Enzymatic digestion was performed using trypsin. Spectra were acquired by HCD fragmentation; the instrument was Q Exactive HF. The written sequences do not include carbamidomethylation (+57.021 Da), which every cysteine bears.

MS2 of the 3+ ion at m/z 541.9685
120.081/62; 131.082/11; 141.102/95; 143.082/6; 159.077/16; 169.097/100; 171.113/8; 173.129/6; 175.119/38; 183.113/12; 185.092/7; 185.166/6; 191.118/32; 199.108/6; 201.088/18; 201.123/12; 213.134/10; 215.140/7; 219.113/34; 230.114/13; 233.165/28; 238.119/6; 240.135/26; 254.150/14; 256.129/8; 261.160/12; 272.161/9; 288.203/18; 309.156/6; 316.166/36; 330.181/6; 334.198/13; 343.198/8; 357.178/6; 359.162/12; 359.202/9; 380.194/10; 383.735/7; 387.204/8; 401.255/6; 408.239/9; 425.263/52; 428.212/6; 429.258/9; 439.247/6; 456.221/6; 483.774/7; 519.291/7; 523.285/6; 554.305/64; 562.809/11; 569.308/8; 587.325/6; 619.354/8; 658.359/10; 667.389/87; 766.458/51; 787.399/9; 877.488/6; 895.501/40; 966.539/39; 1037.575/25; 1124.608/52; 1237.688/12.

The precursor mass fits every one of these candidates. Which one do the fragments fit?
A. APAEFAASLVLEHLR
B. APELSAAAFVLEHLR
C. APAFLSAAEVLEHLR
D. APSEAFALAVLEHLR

C, sequence APAFLSAAEVLEHLR. Matched ions (b and y): 11 for A, 10 for B, 23 for C and 12 for D.

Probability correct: 0.99
Fragment ions: 120.081 F immonium, 131.082 internal SA-CO, 141.102 a2, 143.082 internal AA, 159.077 internal SA, 169.097 b2, 173.129 internal LS-CO, 175.119 y1, 183.113 internal LS-H2O, 191.118 internal AF-CO, 201.088 internal AE, 201.123 internal LS, 213.134 y3^2, 219.113 internal AF, 230.114 internal SAA, 233.165 internal FL-CO, 240.135 b3, 254.150 internal LSA-H2O, 261.160 internal FL, 272.161 internal LSA, 288.203 y2, 316.166 internal PAF, 334.198 y5^2, 343.198 internal LSAA, 380.194 internal LEH, 383.735 y6^2, 387.204 b4, 408.239 y3-NH3, 425.263 y3, 439.247 y7-H2O^2, 483.774 y8^2, 519.291 y9^2, 554.305 y4, 562.809 y10^2, 569.308 b6-H2O, 587.325 b6, 619.354 y11^2, 658.359 b7, 667.389 y5, 766.458 y6, 877.488 y7-H2O, 895.501 y7, 966.539 y8, 1037.575 y9, 1124.608 y10, 1237.688 y11